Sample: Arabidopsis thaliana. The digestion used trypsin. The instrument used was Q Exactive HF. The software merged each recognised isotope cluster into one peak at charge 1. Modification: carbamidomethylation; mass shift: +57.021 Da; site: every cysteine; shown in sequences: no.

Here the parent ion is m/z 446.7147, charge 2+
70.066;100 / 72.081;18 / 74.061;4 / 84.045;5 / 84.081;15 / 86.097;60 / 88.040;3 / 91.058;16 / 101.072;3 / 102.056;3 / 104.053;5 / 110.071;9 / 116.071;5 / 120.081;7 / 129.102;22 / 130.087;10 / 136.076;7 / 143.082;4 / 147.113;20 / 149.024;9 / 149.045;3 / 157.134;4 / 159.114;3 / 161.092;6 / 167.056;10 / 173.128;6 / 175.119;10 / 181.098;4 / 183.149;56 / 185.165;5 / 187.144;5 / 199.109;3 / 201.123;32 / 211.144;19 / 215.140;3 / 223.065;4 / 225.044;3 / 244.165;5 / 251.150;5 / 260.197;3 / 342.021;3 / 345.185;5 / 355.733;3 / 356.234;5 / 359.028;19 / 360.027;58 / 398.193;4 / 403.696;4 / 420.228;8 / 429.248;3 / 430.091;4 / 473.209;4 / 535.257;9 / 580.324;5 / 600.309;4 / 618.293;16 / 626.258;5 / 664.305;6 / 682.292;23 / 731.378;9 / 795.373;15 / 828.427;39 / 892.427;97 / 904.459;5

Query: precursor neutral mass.
891.415 Da, the result of (m/z minus 1.00728) times 2.

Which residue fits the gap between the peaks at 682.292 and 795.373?
The difference is 113.081, which corresponds to leucine or isoleucine (L/I), residue mass 113.084.

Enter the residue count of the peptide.
Peptide length = 7 residues.

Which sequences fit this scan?
PLM[Oxidation]DCLK
Probability correct: 99%

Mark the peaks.
- imm P, 70.066
- imm K-NH3, 84.081
- imm L/I, 86.097
- imm D, 88.040
- imm M, 104.053
- y1-H2O, 129.102
- y1-NH3, 130.087
- y1, 147.113
- a2, 183.149
- b2, 211.144
- y2, 260.197
- y6 2+, 398.193
- y3, 420.228
- b4, 473.209
- y4, 535.257
- y5-CH4SO, 618.293
- y5, 682.292
- y6-CH4SO, 731.378
- y6, 795.373
- p, 892.427

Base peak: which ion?
The m/z 70.066 peak is imm P, meaning the immonium ion of proline.

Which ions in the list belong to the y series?
y1, y2, y3, y4, y5 and y6.